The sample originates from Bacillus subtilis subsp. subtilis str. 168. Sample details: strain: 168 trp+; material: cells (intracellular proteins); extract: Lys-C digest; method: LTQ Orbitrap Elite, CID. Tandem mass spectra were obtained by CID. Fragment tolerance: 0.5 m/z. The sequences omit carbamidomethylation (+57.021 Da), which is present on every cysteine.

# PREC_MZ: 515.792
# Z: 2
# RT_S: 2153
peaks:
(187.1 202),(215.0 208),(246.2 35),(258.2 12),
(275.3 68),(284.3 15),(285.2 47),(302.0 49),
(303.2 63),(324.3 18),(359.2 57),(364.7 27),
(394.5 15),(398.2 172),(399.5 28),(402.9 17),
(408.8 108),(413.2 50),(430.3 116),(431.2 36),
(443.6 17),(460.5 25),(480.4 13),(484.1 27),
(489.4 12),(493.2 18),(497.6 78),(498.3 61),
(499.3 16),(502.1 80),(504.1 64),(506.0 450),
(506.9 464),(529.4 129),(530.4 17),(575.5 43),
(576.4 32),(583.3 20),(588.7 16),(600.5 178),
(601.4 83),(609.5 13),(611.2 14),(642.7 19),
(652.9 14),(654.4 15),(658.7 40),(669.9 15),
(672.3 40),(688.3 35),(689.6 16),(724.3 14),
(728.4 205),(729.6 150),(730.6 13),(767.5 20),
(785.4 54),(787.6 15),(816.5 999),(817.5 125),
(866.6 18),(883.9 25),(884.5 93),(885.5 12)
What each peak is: {"246.2": "y_2", "359.2": "y_3", "430.3": "y_4", "529.4": "y_5", "600.5": "y_6", "816.5": "y_8", "408.8": "y_8++", "215.0": "b_2", "302.0": "b_3", "431.2": "b_4", "502.1": "b_5", "672.3": "b_7", "785.4": "b_8", "884.5": "b_9", "413.2": "b_4-H2O", "187.1": "a_2", "506.9": "prec-H2O++", "530.4": "y_5 isotope", "601.4": "y_6 isotope", "817.5": "y_8 isotope", "885.5": "b_9 isotope"}
First choice: DVSEAVALVK
Estimated confidence: 99%
PTMs: none | Chemical formula: C45H79N11O16 | Share of listed intensity explained: 61% | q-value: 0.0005 | Protein match: Large ribosomal subunit protein uL1 (rplA, Q06797) | Location: 22-31 | Termini: one end was not made by the enzyme